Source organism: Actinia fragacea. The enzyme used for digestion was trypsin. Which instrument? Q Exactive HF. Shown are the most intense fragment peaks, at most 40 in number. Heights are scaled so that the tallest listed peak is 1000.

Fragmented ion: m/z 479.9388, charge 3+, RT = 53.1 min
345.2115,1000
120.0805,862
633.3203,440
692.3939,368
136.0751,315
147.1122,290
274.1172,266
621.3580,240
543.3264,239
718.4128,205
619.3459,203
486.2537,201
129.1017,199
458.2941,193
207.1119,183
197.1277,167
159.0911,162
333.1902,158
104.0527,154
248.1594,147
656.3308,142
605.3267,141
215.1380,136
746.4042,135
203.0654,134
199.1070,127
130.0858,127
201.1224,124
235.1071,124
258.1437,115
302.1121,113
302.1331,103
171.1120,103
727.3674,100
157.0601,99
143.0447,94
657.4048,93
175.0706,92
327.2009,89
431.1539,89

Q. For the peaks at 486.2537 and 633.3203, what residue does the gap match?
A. Spacing 147.0666 -> phenylalanine (F), residue mass 147.0684.

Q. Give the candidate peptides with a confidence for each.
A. KEDLFIAYLPTK - high, 99%

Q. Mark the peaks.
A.
mz,ion
120.0805,imm. F
129.1017,y1-H2O
130.0858,y1-NH3
136.0751,imm. Y
147.1122,y1
171.1120,int PT-CO
199.1070,int PT
207.1119,int AY-CO
235.1071,int AY
248.1594,y2
258.1437,b2
327.2009,y3-H2O
345.2115,y3
458.2941,y4
486.2537,b4
605.3267,a5
621.3580,y5
633.3203,b5
692.3939,y6
718.4128,a6
746.4042,b6

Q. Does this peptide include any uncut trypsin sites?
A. 1; cleavage was missed after K1.

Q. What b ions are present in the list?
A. b2, b4, b5 and b6.